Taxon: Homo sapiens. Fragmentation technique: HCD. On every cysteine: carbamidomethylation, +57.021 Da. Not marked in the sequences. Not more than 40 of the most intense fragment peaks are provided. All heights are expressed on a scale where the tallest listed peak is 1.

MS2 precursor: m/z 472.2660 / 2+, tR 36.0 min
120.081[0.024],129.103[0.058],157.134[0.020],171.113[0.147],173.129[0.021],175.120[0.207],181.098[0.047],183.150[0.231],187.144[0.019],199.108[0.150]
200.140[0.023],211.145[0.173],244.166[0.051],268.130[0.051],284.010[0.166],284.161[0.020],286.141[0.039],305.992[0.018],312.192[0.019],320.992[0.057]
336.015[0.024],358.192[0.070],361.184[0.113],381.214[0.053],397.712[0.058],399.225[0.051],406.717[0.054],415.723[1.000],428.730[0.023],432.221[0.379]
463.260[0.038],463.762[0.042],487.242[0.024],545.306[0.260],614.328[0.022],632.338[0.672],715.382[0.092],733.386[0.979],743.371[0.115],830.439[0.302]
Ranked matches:
* LPTSLAADR: 99%
PTMs: none
Explained intensity: 88%
Bonds covered: 7 of 8
From protein: Uncharacterized protein C19orf44 (C19orf44, Q9H6X5)
Location: 279-287
Taxon: Homo sapiens
Neutral mass: 942.517 Da
Order not shown by the fragments: A7-D8
Interpreted peaks:
ion	m/z
y1	175.120
y3	361.184
y4	432.221
y5	545.306
y6	632.338
y7	733.386
y8	830.439
y8 2+	415.723
b2	211.145
b3	312.192
b4	399.225
y6-H2O	614.328
y7-H2O	715.382
y7-H2O 2+	358.192
y8-H2O 2+	406.717
b4-H2O	381.214
a2	183.150
p-H2O 2+	463.260
int. PT-CO	171.113
int. PT-H2O	181.098
int. PT	199.108
int. PTS-H2O	268.130
int. PTS	286.141
p-H2O 2+ isotope	463.762